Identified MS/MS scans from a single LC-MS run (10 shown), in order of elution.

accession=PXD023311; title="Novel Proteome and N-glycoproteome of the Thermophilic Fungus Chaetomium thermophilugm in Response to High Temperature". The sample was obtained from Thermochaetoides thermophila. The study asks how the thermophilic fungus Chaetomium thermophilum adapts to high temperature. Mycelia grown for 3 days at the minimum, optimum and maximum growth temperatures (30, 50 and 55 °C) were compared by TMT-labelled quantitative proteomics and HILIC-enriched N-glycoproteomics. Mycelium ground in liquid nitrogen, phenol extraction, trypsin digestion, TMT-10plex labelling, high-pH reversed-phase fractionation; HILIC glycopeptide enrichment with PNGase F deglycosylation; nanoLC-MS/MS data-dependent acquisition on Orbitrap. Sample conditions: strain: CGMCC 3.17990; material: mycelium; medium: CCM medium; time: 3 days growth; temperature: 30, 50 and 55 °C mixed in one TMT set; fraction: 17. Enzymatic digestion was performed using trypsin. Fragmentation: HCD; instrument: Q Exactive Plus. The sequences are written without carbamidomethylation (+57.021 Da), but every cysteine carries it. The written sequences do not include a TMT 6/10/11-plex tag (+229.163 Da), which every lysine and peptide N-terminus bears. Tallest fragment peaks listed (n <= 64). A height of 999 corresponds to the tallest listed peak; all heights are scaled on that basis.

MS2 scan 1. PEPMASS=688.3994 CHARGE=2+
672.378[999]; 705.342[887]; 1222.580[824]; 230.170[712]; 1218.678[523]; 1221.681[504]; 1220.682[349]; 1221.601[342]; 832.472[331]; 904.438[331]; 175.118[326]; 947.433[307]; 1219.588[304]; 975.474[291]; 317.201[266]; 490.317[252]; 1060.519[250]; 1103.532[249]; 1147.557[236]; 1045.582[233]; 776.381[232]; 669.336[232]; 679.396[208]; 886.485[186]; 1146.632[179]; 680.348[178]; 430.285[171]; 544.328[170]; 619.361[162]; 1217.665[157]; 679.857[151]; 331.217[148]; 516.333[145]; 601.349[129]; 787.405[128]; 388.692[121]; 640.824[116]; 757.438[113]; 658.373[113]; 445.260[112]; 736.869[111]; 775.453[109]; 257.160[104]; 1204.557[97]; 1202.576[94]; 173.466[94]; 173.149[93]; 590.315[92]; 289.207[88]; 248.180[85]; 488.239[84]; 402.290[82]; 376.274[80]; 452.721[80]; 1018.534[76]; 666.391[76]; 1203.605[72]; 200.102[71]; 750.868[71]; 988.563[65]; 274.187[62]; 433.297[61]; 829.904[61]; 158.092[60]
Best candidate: TGGVGGVEGGK - almost certain
Calculated monoisotopic mass: 1374.7873 Da; Share of listed intensity explained: 24%; Backbone bonds with an ion: 10 of 10; Measured neutral mass: 1374.784 Da
Ions assigned: 230.170 [intact tag]; 832.472 [y7]; 490.317 [y3]; 1045.582 [y10]; 679.396 [parent-H2O 2+]; 886.485 [b8]; 544.328 [b4]; 619.361 [y4]; 331.217 [b1]; 516.333 [a4]; 601.349 [b5]; 757.438 [b7]; 658.373 [b6]; 445.260 [b3]; 775.453 [y6]; 376.274 [y1]; 988.563 [y9]; 433.297 [y2]

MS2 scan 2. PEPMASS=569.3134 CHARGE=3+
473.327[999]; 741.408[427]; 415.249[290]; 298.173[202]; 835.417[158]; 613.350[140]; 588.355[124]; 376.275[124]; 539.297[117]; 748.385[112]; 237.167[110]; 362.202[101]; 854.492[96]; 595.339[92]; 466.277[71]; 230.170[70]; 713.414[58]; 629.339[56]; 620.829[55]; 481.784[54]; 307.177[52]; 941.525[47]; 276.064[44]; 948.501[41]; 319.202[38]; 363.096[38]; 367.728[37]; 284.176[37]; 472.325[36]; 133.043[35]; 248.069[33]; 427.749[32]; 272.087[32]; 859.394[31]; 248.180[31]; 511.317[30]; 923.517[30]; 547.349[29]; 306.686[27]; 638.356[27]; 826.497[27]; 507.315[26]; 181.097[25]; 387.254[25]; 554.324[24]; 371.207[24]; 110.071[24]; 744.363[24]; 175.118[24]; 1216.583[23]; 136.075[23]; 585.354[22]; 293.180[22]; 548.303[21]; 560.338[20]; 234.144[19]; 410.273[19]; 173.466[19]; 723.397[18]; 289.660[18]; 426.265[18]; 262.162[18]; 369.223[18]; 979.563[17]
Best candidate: RGPPPIDDYPPPR - highly likely
Calculated monoisotopic mass: 1704.9150 Da; Share of listed intensity explained: 14%; Backbone bonds with an ion: 8 of 12; Measured neutral mass: 1704.918 Da
Ions assigned: 539.297 [b8 2+]; 466.277 [y4]; 230.170 [intact tag]; 629.339 [y5]; 620.829 [b9 2+]; 481.784 [b7 2+]; 319.202 [b4 2+]; 367.728 [b5 2+]; 859.394 [y7]; 744.363 [y6]; 175.118 [y1]; 136.075 [Imm-Y]; 426.265 [b2-NH3]; 262.162 [b3-NH3 2+]; 369.223 [y3]

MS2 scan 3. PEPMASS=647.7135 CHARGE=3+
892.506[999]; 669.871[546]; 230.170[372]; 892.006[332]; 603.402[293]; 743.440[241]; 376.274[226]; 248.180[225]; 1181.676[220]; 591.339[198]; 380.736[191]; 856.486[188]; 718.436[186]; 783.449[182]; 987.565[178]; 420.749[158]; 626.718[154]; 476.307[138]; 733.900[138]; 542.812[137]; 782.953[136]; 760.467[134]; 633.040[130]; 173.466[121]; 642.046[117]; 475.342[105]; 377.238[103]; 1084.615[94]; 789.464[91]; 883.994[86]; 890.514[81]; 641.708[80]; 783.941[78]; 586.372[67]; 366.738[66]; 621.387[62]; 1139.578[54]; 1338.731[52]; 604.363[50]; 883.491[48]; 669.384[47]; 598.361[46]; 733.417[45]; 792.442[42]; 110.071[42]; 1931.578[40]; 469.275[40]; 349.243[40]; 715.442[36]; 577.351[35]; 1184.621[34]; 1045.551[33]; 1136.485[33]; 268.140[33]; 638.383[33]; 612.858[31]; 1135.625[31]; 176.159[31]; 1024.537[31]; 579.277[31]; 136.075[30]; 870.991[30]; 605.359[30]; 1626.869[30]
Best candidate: FVQRPPPTADQVK - almost certain
Calculated monoisotopic mass: 1940.1249 Da; Share of listed intensity explained: 60%; Backbone bonds with an ion: 12 of 12; Measured neutral mass: 1940.119 Da
Ions assigned: 669.871 [b10 2+]; 230.170 [intact tag]; 603.402 [y3]; 743.440 [b4-NH3]; 376.274 [y1]; 1181.676 [y9]; 591.339 [y9 2+]; 380.736 [b4 2+]; 718.436 [y4]; 783.449 [y12 2+ 13C]; 987.565 [y7]; 420.749 [b5-NH3 2+]; 476.307 [b2]; 733.900 [b11 2+]; 542.812 [y8 2+]; 782.953 [y12 2+]; 760.467 [b4]; 642.046 [parent-NH3 3+]; 475.342 [y2]; 377.238 [b1]; 1084.615 [y8]; 789.464 [y5]; 890.514 [y6]; 641.708 [parent-H2O 3+]; 586.372 [y3-NH3]; 1338.731 [b10]; 604.363 [b3]; 669.384 [y10 2+]; 733.417 [y11 2+]; 469.275 [b6-NH3 2+]; 349.243 [a1]; 579.277 [internal-PPPTAD]

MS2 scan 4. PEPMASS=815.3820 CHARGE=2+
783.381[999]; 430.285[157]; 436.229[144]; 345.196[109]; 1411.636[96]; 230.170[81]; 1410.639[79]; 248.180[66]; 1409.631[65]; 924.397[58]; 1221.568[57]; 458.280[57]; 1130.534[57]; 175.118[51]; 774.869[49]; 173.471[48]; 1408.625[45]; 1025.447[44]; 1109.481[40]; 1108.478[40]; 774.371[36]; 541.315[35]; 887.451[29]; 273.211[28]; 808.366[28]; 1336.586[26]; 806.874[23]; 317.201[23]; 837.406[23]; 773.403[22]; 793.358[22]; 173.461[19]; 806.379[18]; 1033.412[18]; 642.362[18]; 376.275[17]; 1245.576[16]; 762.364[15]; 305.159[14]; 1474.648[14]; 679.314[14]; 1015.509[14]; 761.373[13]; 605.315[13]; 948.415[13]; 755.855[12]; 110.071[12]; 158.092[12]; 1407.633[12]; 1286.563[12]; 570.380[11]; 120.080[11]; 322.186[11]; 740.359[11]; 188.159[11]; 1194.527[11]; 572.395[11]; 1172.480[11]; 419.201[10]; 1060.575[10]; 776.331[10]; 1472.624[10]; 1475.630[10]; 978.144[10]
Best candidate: DIM[Oxidation]TMNQDNFR - almost certain
Calculated monoisotopic mass: 1628.7490 Da; Share of listed intensity explained: 73%; Backbone bonds with an ion: 9 of 10; Measured neutral mass: 1628.749 Da
Ions assigned: 783.381 [parent-CH4SO 2+]; 430.285 [a2]; 436.229 [y3]; 345.196 [b1]; 230.170 [intact tag]; 924.397 [y7]; 1221.568 [y10-CH4SO]; 458.280 [b2]; 1130.534 [b8-CH4SO]; 175.118 [y1]; 1025.447 [y8]; 1109.481 [y9-CH4SO 13C]; 1108.478 [y9-CH4SO]; 541.315 [b3-CH4SO]; 887.451 [b6-CH4SO]; 806.874 [parent-NH3 2+]; 317.201 [a1]; 837.406 [b5]; 773.403 [b5-CH4SO]; 793.358 [y6]; 806.379 [parent-H2O 2+]; 642.362 [b4-CH4SO]; 305.159 [y2-NH3]; 679.314 [y5]; 1015.509 [b7-CH4SO]; 605.315 [b3]; 158.092 [y1-NH3]; 120.080 [Imm-F]; 322.186 [y2]; 1194.527 [b8]; 1172.480 [y9]; 419.201 [y3-NH3]; 776.331 [y6-NH3]

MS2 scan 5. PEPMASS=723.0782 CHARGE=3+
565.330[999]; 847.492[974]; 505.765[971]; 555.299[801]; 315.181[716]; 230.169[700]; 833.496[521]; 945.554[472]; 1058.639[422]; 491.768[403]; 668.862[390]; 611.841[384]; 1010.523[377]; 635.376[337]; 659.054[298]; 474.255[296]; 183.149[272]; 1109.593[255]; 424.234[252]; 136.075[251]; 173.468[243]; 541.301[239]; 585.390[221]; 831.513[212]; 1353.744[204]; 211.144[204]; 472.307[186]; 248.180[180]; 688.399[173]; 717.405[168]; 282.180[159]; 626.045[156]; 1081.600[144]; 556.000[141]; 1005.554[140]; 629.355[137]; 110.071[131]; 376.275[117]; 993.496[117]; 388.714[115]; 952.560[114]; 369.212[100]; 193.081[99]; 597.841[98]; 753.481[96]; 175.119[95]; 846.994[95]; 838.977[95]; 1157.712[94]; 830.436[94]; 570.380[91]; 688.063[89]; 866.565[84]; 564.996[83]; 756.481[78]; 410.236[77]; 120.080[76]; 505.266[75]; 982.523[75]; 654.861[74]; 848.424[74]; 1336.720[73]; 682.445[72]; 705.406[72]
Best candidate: RQDFAYVLNKPIASS - almost certain
Calculated monoisotopic mass: 2166.2203 Da; Share of listed intensity explained: 65%; Backbone bonds with an ion: 10 of 14; Measured neutral mass: 2166.213 Da
Ions assigned: 847.492 [b10 2+]; 505.765 [b6 2+]; 555.299 [b7 2+]; 315.181 [b3 2+]; 230.169 [intact tag]; 945.554 [y7]; 1058.639 [y8]; 668.862 [b9 2+]; 611.841 [b8 2+]; 1010.523 [b6]; 474.255 [y5]; 183.149 [internal-PI-CO]; 1109.593 [b7]; 424.234 [b5 2+]; 136.075 [Imm-Y]; 585.390 [internal-LNK]; 831.513 [y6]; 211.144 [internal-PI]; 472.307 [internal-NK]; 717.405 [parent-NH3 3+]; 282.180 [internal-PIA]; 1081.600 [a7]; 629.355 [b3]; 993.496 [b6-NH3]; 388.714 [b4 2+]; 952.560 [b12 2+]; 369.212 [internal-PIAS]; 193.081 [y2]; 838.977 [b10-NH3 2+]; 1157.712 [y9]; 830.436 [b5-NH3]; 120.080 [Imm-F]; 982.523 [a6]; 1336.720 [b9]; 682.445 [internal-LNKP]

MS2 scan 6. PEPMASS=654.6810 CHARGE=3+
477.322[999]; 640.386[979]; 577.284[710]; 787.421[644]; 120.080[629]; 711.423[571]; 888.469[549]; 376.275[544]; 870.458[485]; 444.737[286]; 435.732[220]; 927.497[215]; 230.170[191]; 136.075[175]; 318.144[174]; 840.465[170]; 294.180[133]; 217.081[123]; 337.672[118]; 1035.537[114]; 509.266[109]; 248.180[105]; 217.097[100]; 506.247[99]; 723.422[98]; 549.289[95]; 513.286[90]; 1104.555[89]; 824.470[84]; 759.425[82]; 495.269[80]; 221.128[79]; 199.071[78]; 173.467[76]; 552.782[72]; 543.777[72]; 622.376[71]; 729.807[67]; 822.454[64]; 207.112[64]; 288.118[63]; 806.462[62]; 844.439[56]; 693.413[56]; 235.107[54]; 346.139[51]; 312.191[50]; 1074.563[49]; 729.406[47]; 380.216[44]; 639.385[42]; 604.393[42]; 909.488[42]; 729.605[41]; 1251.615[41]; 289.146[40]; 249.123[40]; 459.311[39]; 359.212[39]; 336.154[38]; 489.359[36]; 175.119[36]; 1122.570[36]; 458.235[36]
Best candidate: EM[Oxidation]APLTFSEAYTK - almost certain
Calculated monoisotopic mass: 1961.0222 Da; Share of listed intensity explained: 84%; Backbone bonds with an ion: 11 of 12; Measured neutral mass: 1961.021 Da
Ions assigned: 477.322 [y2]; 640.386 [y3]; 577.284 [b3]; 787.421 [b5]; 120.080 [Imm-F]; 711.423 [y4]; 888.469 [b6]; 376.275 [y1]; 870.458 [b6-H2O]; 927.497 [y6]; 230.170 [intact tag]; 136.075 [Imm-Y]; 318.144 [internal-TFS-H2O]; 840.465 [y5]; 294.180 [internal-PLT-H2O]; 217.081 [internal-SE]; 1035.537 [b7]; 217.097 [internal-FS-H2O]; 506.247 [b2]; 723.422 [b5-CH4SO]; 549.289 [a3]; 513.286 [b3-CH4SO]; 1104.555 [b8-H2O]; 824.470 [b6-CH4SO]; 759.425 [a5]; 221.128 [internal-TF-CO]; 199.071 [internal-SE-H2O]; 622.376 [y3-H2O]; 822.454 [y5-H2O]; 207.112 [internal-FS-CO]; 288.118 [internal-SEA]; 693.413 [y4-H2O]; 235.107 [internal-FS]; 312.191 [internal-PLT]; 1074.563 [y7]; 909.488 [y6-H2O]; 1251.615 [b9]; 249.123 [internal-TF]; 459.311 [y2-H2O]; 359.212 [b1]; 336.154 [internal-TFS]; 1122.570 [b8]

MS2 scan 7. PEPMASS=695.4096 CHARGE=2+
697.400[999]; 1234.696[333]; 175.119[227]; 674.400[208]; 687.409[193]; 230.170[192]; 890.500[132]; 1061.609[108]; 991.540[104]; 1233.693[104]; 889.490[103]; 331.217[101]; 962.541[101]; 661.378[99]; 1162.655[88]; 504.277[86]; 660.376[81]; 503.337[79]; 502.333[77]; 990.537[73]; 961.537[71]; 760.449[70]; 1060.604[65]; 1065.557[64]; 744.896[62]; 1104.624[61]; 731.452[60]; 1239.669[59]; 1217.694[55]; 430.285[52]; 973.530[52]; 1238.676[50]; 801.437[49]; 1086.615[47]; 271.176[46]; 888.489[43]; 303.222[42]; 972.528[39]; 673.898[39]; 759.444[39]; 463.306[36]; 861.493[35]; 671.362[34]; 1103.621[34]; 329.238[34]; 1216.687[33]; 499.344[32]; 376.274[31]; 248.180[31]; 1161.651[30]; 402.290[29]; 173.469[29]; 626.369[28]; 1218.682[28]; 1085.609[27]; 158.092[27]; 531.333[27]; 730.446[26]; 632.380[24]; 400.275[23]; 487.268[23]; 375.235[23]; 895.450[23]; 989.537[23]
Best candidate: TVTEVETLIR - almost certain
Calculated monoisotopic mass: 1388.8078 Da; Share of listed intensity explained: 24%; Backbone bonds with an ion: 8 of 9; Measured neutral mass: 1388.805 Da
Ions assigned: 175.119 [y1]; 230.170 [intact tag]; 331.217 [b1]; 660.376 [b4]; 503.337 [a3]; 502.333 [y4]; 961.537 [a7]; 731.452 [a5]; 430.285 [b2]; 271.176 [y2-NH3]; 888.489 [b6]; 303.222 [a1]; 759.444 [b5]; 402.290 [a2]; 158.092 [y1-NH3]; 531.333 [b3]; 730.446 [y6]; 632.380 [a4]; 989.537 [b7]

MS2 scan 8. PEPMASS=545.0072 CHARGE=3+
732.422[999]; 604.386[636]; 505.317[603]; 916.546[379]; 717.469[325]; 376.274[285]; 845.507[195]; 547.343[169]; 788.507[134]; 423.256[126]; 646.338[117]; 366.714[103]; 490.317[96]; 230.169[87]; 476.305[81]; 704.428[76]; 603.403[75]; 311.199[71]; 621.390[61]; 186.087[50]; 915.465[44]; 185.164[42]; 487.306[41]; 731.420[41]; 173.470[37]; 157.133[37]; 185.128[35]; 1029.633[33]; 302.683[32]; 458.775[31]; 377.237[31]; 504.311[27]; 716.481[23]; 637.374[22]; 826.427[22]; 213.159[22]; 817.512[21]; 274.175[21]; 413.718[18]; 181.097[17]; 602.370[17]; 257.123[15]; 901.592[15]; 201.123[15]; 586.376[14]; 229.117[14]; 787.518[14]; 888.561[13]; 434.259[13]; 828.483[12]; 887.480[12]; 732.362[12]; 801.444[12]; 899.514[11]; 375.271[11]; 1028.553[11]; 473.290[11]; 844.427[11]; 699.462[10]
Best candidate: FVAGQLAIVEK - almost certain
Calculated monoisotopic mass: 1632.0016 Da; Share of listed intensity explained: 80%; Backbone bonds with an ion: 9 of 10; Measured neutral mass: 1632.000 Da
Ions assigned: 732.422 [b5]; 604.386 [y3]; 505.317 [y2]; 916.546 [b7]; 717.469 [y4]; 376.274 [y1]; 845.507 [b6]; 547.343 [b3]; 788.507 [y5]; 230.169 [intact tag]; 476.305 [b2]; 704.428 [a5]; 186.087 [internal-GQ]; 185.164 [internal-IV-CO]; 487.306 [y2-H2O]; 157.133 [internal-LA-CO]; 185.128 [internal-LA]; 1029.633 [b8]; 377.237 [b1]; 213.159 [internal-IV]; 817.512 [a6]; 257.123 [internal-AGQ]; 901.592 [y6]; 201.123 [internal-VE-CO]; 586.376 [y3-H2O]; 229.117 [internal-VE]; 828.483 [b6-NH3]; 899.514 [b7-NH3]; 699.462 [y4-H2O]

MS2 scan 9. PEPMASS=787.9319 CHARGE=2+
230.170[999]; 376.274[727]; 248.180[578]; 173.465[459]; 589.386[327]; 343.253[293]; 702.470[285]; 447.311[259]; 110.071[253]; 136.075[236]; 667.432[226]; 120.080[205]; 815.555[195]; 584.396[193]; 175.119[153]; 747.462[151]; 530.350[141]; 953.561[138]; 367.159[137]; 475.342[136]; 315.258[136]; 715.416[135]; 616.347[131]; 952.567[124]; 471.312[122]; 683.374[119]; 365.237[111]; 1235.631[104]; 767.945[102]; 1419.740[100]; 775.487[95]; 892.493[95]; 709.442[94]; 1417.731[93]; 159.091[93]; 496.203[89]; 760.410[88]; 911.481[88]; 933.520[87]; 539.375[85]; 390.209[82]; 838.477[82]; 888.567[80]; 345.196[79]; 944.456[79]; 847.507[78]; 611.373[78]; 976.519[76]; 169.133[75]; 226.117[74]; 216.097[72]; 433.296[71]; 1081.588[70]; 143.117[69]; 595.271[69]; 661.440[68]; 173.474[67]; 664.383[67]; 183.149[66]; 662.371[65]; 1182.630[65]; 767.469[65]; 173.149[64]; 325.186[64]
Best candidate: YTGIIDCFK - almost certain
Calculated monoisotopic mass: 1573.8580 Da; Share of listed intensity explained: 28%; Backbone bonds with an ion: 5 of 8; Measured neutral mass: 1573.849 Da
Ions assigned: 230.170 [intact tag]; 376.274 [y1]; 136.075 [Imm-Y]; 120.080 [Imm-F]; 683.374 [y3]; 365.237 [a1]; 892.493 [b6]; 911.481 [y5]; 1081.588 [y7]; 664.383 [b4]; 1182.630 [y8]

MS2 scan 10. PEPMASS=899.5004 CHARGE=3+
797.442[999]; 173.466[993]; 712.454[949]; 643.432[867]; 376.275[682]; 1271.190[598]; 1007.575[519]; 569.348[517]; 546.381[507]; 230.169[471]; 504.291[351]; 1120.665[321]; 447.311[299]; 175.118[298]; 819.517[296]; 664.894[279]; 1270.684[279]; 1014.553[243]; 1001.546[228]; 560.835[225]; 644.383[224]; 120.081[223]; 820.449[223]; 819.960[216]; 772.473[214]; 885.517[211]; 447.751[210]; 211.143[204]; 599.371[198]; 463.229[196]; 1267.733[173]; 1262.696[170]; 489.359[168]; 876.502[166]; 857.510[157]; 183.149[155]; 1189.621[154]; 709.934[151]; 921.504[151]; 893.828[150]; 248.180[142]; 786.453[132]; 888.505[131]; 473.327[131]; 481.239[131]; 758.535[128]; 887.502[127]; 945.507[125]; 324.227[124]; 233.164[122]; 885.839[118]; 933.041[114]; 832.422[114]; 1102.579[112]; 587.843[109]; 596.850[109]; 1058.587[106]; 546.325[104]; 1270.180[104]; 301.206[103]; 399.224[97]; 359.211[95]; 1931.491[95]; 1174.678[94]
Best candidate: AAEIIEKDFYLLGATAIEDR - highly likely
Calculated monoisotopic mass: 2695.4838 Da; Share of listed intensity explained: 15%; Backbone bonds with an ion: 6 of 19; Measured neutral mass: 2695.479 Da
Ions assigned: 230.169 [intact tag]; 175.118 [y1]; 664.894 [b8 2+]; 120.081 [Imm-F]; 819.960 [b10 2+]; 876.502 [b11 2+]; 1189.621 [y19-H2O 2+]; 893.828 [parent-NH3 3+]; 945.507 [y9]; 933.041 [b12 2+]; 832.422 [y8]; 1058.587 [y10]; 301.206 [b1]